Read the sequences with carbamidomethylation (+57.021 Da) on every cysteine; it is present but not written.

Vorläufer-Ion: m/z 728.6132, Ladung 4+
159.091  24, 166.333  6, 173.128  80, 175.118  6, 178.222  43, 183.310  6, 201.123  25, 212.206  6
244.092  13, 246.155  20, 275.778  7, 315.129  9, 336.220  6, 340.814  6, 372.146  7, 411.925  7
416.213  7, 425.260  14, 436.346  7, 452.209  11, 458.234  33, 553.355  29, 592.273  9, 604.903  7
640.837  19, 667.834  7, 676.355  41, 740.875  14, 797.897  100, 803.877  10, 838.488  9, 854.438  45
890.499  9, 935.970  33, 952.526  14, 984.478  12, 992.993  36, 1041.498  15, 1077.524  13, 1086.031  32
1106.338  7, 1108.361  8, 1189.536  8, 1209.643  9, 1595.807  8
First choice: SIADGPSIWNYINEAAQENGIDKHIR 99%
Mods: none
Elemental formula: C127H195N37O42
Theoretical neutral mass: 2910.4260 Da
Matched intensity: 70%
Backbone bonds with an ion: 14 of 25
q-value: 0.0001
From protein: FAD-containing monooxygenase EthA (ethA, A0R665)
Order taken from the database: S1-I2, A3-I8, A16-E18, G20-D22, H24-I25
Annotation:
| m/z | ion |
|---|---|
| 159.091 | immonium W |
| 173.128 | a2 |
| 175.118 | y1 |
| 201.123 | b2 |
| 244.092 | internal-NE |
| 315.129 | internal-NEA |
| 425.260 | y3 |
| 553.355 | y4 |
| 640.837 | y11 2+ |
| 676.355 | y12 2+ |
| 740.875 | y13 2+ |
| 797.897 | y14 2+ |
| 838.488 | y7 |
| 854.438 | y15 2+ |
| 935.970 | y16 2+ |
| 952.526 | y8 |
| 984.478 | y17-NH3 2+ |
| 992.993 | y17 2+ |
| 1041.498 | b10 |
| 1077.524 | y18-NH3 2+ |
| 1086.031 | y18 2+ |

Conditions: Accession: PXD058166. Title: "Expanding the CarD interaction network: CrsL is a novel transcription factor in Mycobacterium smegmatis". The origin of the sample is Mycolicibacterium smegmatis. Conditions of this sample: material: cells; genotype: ApeB-FLAG; treatment: anhydrotetracycline induction; dose: 10 ng/mL anhydrotetracycline; time: stationary phase (24 h); medium: Middlebrook 7H9 with 0.2% glycerol and 0.05% Tween 80; extract: anti-FLAG immunoprecipitation eluate. Proteins were digested with trypsin. The peptide ions were fragmented by HCD; the mass spectrometer was Orbitrap Fusion Lumos.